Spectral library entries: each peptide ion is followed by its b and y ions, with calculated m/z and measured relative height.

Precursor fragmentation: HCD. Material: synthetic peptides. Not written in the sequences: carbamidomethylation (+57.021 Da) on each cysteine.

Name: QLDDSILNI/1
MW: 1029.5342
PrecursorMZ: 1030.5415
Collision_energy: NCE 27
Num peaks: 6
242.150 55 b2
472.204 73 b4
559.236 100 b5
672.320 93 b6
785.404 65 b7
899.447 78 b8

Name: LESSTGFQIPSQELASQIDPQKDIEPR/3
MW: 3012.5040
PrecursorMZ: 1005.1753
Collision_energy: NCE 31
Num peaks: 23
175.119 12 y1
243.134 21 b2
272.172 22 y2
330.166 9 b3
401.214 7 y3
491.769 5 y8++
514.298 15 y4
629.325 6 y5
713.370 6 y12++
722.336 7 b7
850.394 8 b8
963.478 4 b9
977.497 9 y17++
982.532 47 y8
1026.024 100 y18++
1082.566 21 y19++
1097.559 14 y9
1146.595 10 y20++
1147.563 5 b11
1210.643 9 y10
1248.640 13 y22++
1425.733 12 y12
1496.770 8 y13

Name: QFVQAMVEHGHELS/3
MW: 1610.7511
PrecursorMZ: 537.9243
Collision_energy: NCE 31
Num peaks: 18
106.050 4 y1
110.071 100 immonium H
219.134 45 y2
276.134 21 b2
340.162 16 y6++
375.203 29 b3
454.217 15 y8++
519.737 24 y9++
555.256 68 y10++
619.285 35 y11++
668.819 30 y12++
679.316 60 y6
705.339 11 b6
742.354 11 y13++
808.358 29 y7
907.427 37 y8
1038.467 29 y9
1109.504 45 y10

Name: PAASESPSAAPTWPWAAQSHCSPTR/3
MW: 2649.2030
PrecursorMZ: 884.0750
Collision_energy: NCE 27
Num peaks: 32
169.097 37 b2
175.119 6 y1
240.134 37 b3
327.166 30 b4
373.219 5 y3
456.209 27 b5
460.251 16 y4
543.241 57 b6
557.757 5 y10++
620.282 7 y5
699.323 63 y12++
757.341 8 y6
792.362 21 y13++
798.363 6 b9
844.373 17 y7
869.400 33 b10
891.412 65 y15++
926.931 22 y16++
972.432 16 y8
1005.966 6 y18++
1043.469 26 y9
1054.492 100 y19++
1067.500 14 b12
1098.008 32 y20++
1114.506 25 y10
1162.529 12 y21++
1206.045 14 y22++
1241.564 8 y23++
1253.580 19 b13
1300.585 6 y11
1397.638 57 y12
1781.818 13 y15

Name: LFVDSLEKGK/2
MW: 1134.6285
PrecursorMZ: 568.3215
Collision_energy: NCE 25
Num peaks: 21
147.113 3 y1
204.134 8 y2
261.160 100 b2
331.198 1 y6++
332.229 12 y3
360.228 11 b3
388.711 1 y7++
438.245 41 y8++
461.272 8 y4
475.255 9 b4
511.779 47 y9++
562.287 3 b5
574.356 7 y5
661.388 23 y6
675.371 2 b6
776.415 58 y7
804.414 3 b7
875.483 95 y8
932.509 1 b8
989.530 2 b9
1022.552 10 y9